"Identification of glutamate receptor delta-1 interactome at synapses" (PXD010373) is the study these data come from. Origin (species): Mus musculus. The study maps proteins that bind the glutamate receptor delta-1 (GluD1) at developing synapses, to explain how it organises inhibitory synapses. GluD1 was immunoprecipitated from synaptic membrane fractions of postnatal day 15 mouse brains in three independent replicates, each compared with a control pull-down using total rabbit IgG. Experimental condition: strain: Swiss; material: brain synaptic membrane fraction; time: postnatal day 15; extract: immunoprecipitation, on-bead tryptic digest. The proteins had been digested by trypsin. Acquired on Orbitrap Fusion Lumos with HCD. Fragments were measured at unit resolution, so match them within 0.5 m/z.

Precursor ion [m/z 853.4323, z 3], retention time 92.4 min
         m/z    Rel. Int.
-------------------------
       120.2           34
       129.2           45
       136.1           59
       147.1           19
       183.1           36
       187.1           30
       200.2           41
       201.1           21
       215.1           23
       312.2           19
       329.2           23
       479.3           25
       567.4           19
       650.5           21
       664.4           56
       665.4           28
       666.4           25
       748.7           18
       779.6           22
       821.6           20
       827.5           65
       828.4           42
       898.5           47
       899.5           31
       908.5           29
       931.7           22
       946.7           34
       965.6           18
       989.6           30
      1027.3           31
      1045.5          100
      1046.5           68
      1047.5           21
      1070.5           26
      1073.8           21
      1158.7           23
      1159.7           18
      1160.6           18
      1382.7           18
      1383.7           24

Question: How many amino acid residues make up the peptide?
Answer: Peptide length = 24 residues.

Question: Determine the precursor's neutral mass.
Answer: 2557.275 Da [(m/z − 1.00728) × 3].

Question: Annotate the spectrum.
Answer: 120.2 [immonium F] | 129.2 [y1-H2O] | 136.1 [immonium Y] | 147.1 [y1] | 187.1 [y2-NH3] | 479.3 [y5] | 567.4 [b5] | 650.5 [b12 2+] | 664.4 [y7] | 665.4 [y7 isotope] | 748.7 [b14-H2O 2+] | 779.6 [b7] | 827.5 [y8] | 828.4 [y8 isotope] | 898.5 [y9] | 899.5 [y9 isotope] | 908.5 [b8] | 965.6 [b9] | 1045.5 [y10] | 1046.5 [y10 isotope] | 1158.7 [y11] | 1159.7 [y11 isotope] | 1382.7 [b13-H2O] | 1383.7 [b13-NH3]

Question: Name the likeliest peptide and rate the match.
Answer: [Gln->pyro-Glu]-QIVKDVLEGYNGTIFAYGQTSSGK - 0.99

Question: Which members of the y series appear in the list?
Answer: y1, y5, y7, y8, y9, y10 and y11.

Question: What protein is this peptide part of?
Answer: Kinesin heavy chain isoform 5C (Kif5c, P28738), residues 69 to 92 (not unique: other genes encoding it, 2).